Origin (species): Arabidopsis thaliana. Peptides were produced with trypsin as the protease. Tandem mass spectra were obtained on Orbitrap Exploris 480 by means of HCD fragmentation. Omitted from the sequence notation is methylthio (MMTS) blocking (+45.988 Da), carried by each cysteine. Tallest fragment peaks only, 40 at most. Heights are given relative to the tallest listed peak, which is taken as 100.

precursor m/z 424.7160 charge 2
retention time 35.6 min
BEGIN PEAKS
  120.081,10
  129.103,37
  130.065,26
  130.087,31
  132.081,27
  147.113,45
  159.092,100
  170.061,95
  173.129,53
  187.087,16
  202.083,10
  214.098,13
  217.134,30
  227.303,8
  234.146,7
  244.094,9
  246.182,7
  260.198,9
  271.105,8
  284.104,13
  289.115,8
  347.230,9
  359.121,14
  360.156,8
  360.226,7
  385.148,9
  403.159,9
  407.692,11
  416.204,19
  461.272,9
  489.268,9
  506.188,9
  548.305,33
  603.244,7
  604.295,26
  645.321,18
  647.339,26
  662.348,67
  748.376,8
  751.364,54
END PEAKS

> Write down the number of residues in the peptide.
Number of residues: 7.

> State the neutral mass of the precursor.
847.417 Da, the result of (m/z minus 1.00728) times 2.

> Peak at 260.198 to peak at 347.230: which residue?
The match is serine (S): gap 87.032, residue mass 87.032.

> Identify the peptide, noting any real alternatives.
#1 WNSNSIK (0.99)

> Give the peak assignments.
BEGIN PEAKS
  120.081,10 n/a
  129.103,37 y1-18
  130.065,26 n/a
  130.087,31 y1-17
  132.081,27 n/a
  147.113,45 y1
  159.092,100 immonium W
  170.061,95 n/a
  173.129,53 n/a
  187.087,16 n/a
  202.083,10 n/a
  214.098,13 n/a
  217.134,30 n/a
  227.303,8 n/a
  234.146,7 n/a
  244.094,9 n/a
  246.182,7 n/a
  260.198,9 y2
  271.105,8 internal SNS-18
  284.104,13 b2-17
  289.115,8 internal SNS
  347.230,9 y3
  359.121,14 n/a
  360.156,8 n/a
  360.226,7 n/a
  385.148,9 n/a
  403.159,9 internal NSNS
  407.692,11 n/a
  416.204,19 precursor-17^2+
  461.272,9 y4
  489.268,9 n/a
  506.188,9 n/a
  548.305,33 y5
  603.244,7 n/a
  604.295,26 n/a
  645.321,18 y6-17
  647.339,26 n/a
  662.348,67 y6
  748.376,8 n/a
  751.364,54 n/a
END PEAKS

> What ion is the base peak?
The peak at m/z 159.092 is immonium W: the immonium ion of tryptophan.

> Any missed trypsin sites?
None.

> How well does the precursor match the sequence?
A theoretical m/z of 424.7167 puts the error at -1.6 ppm.

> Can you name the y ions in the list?
y1, y2, y3, y4, y5 and y6.